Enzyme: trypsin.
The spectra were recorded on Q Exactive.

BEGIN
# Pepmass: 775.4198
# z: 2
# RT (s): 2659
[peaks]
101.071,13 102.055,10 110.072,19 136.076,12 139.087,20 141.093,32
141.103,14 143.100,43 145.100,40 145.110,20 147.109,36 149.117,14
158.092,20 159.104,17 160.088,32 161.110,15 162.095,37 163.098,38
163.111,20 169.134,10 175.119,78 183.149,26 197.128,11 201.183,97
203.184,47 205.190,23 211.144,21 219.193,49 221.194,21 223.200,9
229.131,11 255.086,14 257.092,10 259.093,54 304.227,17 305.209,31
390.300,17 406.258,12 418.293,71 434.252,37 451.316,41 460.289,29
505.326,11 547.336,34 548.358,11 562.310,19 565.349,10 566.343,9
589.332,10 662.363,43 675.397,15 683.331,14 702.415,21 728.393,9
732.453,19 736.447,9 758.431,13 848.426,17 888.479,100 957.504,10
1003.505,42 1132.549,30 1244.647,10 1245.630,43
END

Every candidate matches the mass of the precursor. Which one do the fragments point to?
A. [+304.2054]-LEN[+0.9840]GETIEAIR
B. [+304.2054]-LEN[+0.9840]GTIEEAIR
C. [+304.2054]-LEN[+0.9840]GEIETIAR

C ([+304.2054]-LEN[+0.9840]GEIETIAR).

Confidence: confident
Peak identities: 102.055 [imm. E], 158.092 [y1-NH3], 175.119 [y1], 229.131 [y2-NH3], 390.300 [a1], 418.293 [b1], 460.289 [y4], 547.336 [b2], 589.332 [y5], 662.363 [b3], 702.415 [y6], 848.426 [b5], 888.479 [y8], 1003.505 [y9], 1132.549 [y10]